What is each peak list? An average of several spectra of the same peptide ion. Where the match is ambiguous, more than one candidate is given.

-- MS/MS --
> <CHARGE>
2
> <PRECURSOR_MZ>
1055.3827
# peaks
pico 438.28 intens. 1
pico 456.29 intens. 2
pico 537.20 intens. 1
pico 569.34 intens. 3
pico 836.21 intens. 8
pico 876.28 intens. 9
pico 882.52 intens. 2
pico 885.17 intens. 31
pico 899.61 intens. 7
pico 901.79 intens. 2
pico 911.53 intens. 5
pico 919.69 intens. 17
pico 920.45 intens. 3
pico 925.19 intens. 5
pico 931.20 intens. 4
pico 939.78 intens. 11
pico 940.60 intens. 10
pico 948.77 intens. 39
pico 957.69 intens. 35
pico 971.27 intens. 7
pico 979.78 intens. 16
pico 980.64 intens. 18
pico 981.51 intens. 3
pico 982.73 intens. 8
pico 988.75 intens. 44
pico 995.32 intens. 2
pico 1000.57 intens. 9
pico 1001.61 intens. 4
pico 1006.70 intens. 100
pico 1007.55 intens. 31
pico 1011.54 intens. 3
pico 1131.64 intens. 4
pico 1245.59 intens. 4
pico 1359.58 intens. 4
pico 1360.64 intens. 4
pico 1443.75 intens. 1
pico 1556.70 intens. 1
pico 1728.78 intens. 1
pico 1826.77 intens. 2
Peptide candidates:
* SSS[+79.9663]NNT[+79.9663]NNMTSNEIGDHK, probability 0.25
* SS[+79.9663]S[+79.9663]NNTNNMTSNEIGDHK, probability 0.20
* S[+79.9663]SS[+79.9663]NNTNNMTSNEIGDHK, probability 0.15
* S[+79.9663]S[+79.9663]SNNTNNMTSNEIGDHK, probability 0.15
Positional isomers that this scan does not fully resolve.
Fragment annotation (first sequence): y5 (569.34), y15-H3PO4++ (836.21), y15-H2O++ or y15-NH3++ (876.28), y8-NH3 (882.52), y15++ (885.17), y8 (899.61), y16-H3PO4++ (919.69), b17++ or y9-H2O (982.73), y9 (1000.57), y9 isotope (1001.61), prec-H3PO4++ (1006.70), y10 (1131.64), y11 (1245.59), y12 (1359.58), y12 isotope (1360.64), b13-H3PO4 (1443.75), b16-H3PO4 (1728.78), b16 (1826.77)

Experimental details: Sample from Plasmodium falciparum. The data were collected using CID fragmentation. Fragment m/z values are accurate only to about 0.5.